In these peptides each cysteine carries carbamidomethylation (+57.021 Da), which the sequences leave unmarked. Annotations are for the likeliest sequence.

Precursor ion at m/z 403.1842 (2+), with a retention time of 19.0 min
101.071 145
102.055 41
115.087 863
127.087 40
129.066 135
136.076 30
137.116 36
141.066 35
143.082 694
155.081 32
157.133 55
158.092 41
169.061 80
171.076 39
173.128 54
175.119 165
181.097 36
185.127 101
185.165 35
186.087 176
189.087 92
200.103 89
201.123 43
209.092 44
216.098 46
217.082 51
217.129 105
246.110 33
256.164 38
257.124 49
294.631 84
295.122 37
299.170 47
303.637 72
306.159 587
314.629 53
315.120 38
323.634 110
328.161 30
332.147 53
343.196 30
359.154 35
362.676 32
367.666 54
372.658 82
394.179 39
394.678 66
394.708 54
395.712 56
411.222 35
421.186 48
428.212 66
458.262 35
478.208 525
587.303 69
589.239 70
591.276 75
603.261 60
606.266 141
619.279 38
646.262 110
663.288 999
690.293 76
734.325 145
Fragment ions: y1 +R at 175.119 | y2 +M at 306.159 | y3 +D at 421.186 | y4 +G at 478.208 | y5 +Q at 606.266 | y5^2+ at 303.637 | y6 +G at 663.288 | y6^2+ at 332.147 | y7 +A at 734.325 | y7^2+ at 367.666 | b2 +AA at 143.082 | b3 +G at 200.103 | b4 +Q at 328.161 | y1-17 at 158.092 | y5-17 at 589.239 | y5-18^2+ at 294.631 | y5-17^2+ at 295.122 | y6-17 at 646.262 | y6-17^2+ at 323.634 | y7-17^2+ at 359.154 | a2 at 115.087 | parent-18^2+ at 394.179 | int AG at 129.066 | int GQ at 186.087 | int AGQ at 257.124 | imm(Q) at 101.071
Likeliest peptide: AAGQGDMR [confident]
Mods: none
Precursor error: -1.2 ppm
Bonds covered: 7 of 7
From protein: High mobility group nucleosome-binding domain-containing protein 5 (HMGN5, P82970)
Taxon: Homo sapiens
Precursor neutral mass: 804.354 Da
Order taken from the database: none

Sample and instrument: The sample was prepared from Homo sapiens. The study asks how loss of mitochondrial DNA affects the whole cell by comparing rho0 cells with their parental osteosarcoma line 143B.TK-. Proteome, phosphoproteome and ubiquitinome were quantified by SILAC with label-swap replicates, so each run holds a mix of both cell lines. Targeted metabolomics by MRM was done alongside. Conditions of this sample: material: cells; strain: 143B.TK- and its rho0 derivative (mixed); method: SILAC labelling, Q Exactive; silac mix: rho0 cells versus parental 143B.TK- cells. The peptides result from digestion with trypsin. These are HCD spectra.